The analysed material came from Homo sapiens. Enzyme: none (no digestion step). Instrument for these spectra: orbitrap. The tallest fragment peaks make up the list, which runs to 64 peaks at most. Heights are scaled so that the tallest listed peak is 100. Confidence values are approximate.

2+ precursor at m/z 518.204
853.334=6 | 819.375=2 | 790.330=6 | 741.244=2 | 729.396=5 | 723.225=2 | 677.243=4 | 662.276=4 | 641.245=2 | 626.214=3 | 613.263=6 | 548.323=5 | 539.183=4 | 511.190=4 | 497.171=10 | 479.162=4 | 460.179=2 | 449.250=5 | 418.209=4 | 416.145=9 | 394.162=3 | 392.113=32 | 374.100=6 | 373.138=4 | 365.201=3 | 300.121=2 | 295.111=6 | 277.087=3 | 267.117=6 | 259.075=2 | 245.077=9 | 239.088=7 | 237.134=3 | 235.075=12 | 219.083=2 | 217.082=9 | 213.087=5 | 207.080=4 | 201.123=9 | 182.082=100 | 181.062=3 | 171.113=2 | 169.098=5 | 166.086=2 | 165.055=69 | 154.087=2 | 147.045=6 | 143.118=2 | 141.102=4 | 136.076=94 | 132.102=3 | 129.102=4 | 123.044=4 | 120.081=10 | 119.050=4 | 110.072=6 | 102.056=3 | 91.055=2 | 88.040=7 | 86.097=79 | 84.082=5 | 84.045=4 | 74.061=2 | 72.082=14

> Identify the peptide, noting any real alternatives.
1. DEM[Oxidation]FSDIY: 99%

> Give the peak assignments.
84.045 imm(E-H2O), 86.097 imm(L/I), 88.040 a1, 102.056 imm(E), 120.081 imm(F), 136.076 imm(Y), 182.082 y1, 217.082 a2, 245.077 b2, 259.075 int(EM[Oxidation]-H2O), 267.117 int(M[Oxidation]F-CO), 277.087 int(EM[Oxidation]), 295.111 int(M[Oxidation]F), 374.100 b3-H2O, 392.113 b3, 497.171 int(M[Oxidation]FSD), 511.190 a4, 539.183 b4, 626.214 b5, 677.243 b6-CH4SO, 723.225 b6-H2O, 741.244 b6, 790.330 b7-CH4SO

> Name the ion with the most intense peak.
Peak m/z 182.082 -> y1: the last residue (Y), charge 1+.

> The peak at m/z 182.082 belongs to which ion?
m/z 182.082 is assigned as y1, that is, the last residue (Y), charge 1+.

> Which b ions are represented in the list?
b2, b3, b4, b5 and b6.